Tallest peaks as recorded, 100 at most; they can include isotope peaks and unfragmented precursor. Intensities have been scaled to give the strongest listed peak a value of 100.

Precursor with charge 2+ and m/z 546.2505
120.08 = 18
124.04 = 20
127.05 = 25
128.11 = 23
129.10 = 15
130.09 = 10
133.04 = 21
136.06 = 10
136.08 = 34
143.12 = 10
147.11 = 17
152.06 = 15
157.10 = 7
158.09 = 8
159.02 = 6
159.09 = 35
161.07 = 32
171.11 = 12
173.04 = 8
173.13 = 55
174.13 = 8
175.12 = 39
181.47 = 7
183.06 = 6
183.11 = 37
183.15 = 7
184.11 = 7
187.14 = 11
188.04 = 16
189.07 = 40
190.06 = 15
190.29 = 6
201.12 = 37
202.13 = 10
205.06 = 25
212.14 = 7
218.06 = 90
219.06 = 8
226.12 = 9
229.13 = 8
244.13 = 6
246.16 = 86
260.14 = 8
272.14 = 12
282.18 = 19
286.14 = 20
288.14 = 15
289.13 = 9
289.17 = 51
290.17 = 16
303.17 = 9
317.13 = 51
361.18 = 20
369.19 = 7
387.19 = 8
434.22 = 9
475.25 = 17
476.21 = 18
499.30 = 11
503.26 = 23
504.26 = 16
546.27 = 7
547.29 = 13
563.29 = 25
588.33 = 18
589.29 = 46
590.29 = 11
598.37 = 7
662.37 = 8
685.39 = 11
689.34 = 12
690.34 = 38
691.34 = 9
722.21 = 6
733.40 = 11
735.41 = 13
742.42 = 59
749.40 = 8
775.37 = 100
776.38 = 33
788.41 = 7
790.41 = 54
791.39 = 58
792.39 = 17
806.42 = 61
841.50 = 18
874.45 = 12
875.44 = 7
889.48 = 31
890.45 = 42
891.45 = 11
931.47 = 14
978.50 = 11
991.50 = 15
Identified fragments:
y1 +R	175.12
y2 +A	246.16
y3 +D	361.18
y4 +D	476.21
y5 +L	589.29
y6 +W	775.37
y7 +V	874.45
y8 +G	931.47
b2 +C[Carbamidomethyl]G	218.06
b3 +V	317.13
y1-NH3	158.09
y2-NH3	229.13
y5-H2O++	286.14
a1	133.04
a2	190.06
immonium W	159.09
b2 isotope	219.06
y5 isotope	590.29
y6 isotope	776.38
Match: C[Carbamidomethyl]GVWLDDAR (0.99)
Elemental formula: C46H70N14O15S | Theoretical neutral mass: 1090.4866 Da | Precursor error: -0.1 ppm | Share of listed intensity explained: 32% | Backbone bonds with an ion: 8 of 8 | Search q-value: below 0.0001 | Source protein: Endoribonuclease L-PSP (Rmet_4773, Q1LDZ1) | Residues: 77-85 | Taxon: Cupriavidus metallidurans | Residues the ladder does not order: none

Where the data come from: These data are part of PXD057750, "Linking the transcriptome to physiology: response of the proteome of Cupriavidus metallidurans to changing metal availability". The analysed material came from Cupriavidus metallidurans CH34. Recorded for this sample: medium: Tris-buffered mineral salt medium with sodium gluconate. enzyme=trypsin. How were the spectra acquired? On Orbitrap Exploris 480, using HCD.